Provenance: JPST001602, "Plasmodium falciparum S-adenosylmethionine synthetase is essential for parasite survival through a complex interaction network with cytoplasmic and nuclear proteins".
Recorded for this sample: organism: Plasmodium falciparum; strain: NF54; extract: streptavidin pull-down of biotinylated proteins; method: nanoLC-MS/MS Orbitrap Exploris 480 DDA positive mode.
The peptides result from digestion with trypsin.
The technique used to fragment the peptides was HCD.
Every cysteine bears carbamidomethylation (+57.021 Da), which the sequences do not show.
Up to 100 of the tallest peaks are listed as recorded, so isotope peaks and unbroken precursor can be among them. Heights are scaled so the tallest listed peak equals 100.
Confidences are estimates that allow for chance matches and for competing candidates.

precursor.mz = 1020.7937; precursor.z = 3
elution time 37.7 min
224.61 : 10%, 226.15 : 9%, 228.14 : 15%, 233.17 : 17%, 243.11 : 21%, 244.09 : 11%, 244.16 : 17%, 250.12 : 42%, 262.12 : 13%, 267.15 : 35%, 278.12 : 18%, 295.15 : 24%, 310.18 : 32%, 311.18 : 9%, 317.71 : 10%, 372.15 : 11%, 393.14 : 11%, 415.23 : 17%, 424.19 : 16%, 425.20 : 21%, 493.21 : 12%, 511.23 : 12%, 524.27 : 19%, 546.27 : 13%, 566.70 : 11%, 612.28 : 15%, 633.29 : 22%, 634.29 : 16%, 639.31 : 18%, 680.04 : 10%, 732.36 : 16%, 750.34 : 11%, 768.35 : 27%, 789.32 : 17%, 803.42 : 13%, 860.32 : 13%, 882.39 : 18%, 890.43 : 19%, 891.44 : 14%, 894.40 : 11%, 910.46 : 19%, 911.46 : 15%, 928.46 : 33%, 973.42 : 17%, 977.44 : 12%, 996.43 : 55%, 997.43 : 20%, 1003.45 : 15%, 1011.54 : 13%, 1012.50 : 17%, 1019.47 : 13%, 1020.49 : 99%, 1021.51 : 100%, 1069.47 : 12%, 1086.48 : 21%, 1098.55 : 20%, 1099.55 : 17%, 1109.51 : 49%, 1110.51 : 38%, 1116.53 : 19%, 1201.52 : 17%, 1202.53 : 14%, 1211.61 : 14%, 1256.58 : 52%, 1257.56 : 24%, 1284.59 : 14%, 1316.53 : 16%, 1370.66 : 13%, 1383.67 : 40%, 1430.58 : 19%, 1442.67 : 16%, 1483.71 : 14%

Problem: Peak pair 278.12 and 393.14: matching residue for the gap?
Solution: The observed gap, 115.02, agrees with the residue mass of aspartate (D), 115.03.

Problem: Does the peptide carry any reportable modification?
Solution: No modification to report.

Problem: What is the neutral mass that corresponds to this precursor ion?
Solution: 3059.359 Da; that is (m/z − 1.00728) times 3.

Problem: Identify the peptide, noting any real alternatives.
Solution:
* NYDSNEHLIDDNFNLFLNNEDVDYK | 99%

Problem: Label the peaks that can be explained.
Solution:
NL internal	228.14
NE internal	244.09
a2	250.12
NF internal	262.12
b2	278.12
y2	310.18
b3	393.14
y3	425.20
y4	524.27
y5	639.31
y6-18	750.34
y6	768.35
b13^2	789.32
b7	860.32
y7	882.39
b8	973.42
y8	996.43
y8 13C	997.43
b9-17	1069.47
b9	1086.48
y9	1109.51
y9 13C	1110.51
b10	1201.52
y10	1256.58
b11	1316.53
b12	1430.58
y12	1483.71